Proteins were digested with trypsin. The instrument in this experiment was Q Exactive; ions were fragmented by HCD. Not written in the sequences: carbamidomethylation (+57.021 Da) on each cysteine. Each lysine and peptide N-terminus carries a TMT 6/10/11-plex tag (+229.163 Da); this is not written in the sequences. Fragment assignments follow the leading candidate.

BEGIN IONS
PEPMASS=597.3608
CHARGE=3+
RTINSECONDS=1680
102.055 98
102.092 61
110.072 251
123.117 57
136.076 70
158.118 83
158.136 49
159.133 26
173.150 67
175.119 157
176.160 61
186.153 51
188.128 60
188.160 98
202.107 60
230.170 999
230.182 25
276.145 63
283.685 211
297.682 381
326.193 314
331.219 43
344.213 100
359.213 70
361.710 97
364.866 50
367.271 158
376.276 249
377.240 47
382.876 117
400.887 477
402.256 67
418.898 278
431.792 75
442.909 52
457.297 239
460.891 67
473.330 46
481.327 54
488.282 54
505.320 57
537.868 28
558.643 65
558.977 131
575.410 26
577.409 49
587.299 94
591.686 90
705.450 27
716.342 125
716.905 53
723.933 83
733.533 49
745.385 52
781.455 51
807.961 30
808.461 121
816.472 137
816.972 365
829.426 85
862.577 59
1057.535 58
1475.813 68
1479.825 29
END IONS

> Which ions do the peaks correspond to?
y1 (376.276); y2 (733.533); y2++ (367.271); y3 (862.577); y3++ (431.792); y4++ (481.327); y5++ (537.868); y9++ (723.933); b1 (344.213); b4 (587.299); b5 (716.342); b6 (829.426); b8 (1057.535); p-NH3+++ (591.686); imm E (102.055); cleaved tag (230.170)

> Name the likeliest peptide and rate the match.
NGGEELVEKK
Probability correct: 0.99

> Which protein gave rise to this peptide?
Integrin-linked kinase-associated serine/threonine phosphatase 2C (Ilkap, Q8R0F6), residues 87 to 96.

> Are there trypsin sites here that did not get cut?
Cleavage was missed after K9, for a total of 1.

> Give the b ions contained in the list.
b1, b4, b5, b6 and b8.

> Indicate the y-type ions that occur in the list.
y1, y2, y3, y4, y5 and y9.